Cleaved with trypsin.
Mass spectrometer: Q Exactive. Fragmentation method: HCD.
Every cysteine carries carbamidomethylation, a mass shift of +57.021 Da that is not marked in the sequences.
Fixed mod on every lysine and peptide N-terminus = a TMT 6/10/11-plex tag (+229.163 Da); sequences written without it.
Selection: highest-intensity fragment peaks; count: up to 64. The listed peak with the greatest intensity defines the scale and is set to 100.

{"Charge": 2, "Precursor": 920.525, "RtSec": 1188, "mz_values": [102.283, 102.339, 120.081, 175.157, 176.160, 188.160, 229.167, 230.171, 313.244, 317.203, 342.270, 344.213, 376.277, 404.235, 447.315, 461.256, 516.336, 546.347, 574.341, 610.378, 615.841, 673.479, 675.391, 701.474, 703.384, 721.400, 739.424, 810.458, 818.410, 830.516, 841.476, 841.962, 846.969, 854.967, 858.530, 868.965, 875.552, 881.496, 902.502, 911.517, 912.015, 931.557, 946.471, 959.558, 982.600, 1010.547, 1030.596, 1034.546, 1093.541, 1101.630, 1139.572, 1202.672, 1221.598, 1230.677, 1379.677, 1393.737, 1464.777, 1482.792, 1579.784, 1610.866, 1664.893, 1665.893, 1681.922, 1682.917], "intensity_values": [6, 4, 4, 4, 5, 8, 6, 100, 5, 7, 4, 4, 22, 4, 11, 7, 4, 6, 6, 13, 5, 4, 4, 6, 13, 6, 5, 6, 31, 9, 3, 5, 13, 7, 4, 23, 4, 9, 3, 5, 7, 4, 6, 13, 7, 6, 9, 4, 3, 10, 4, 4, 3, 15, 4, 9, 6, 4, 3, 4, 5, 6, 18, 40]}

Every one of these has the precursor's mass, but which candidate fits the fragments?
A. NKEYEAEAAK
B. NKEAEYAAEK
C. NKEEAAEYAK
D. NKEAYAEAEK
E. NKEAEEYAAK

Answer C: NKEEAAEYAK.

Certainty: 0.99
Annotation: tag ion at 230.171, y1 at 376.277, b7 at 1230.677, y3 at 610.378, b4 at 959.558, y2 at 447.315, b6 at 1101.630, b3 at 830.516, y6 at 881.496, b8 at 1393.737, b5 at 1030.596, precursor-17^2 at 912.015, y7 at 1010.547, b9 at 1464.777, y5 at 810.458, b2 at 701.474, y4 at 739.424, b7^2 at 615.841, precursor-18^2 at 911.517, y8 at 1139.572, b1 at 344.213, a2 at 673.479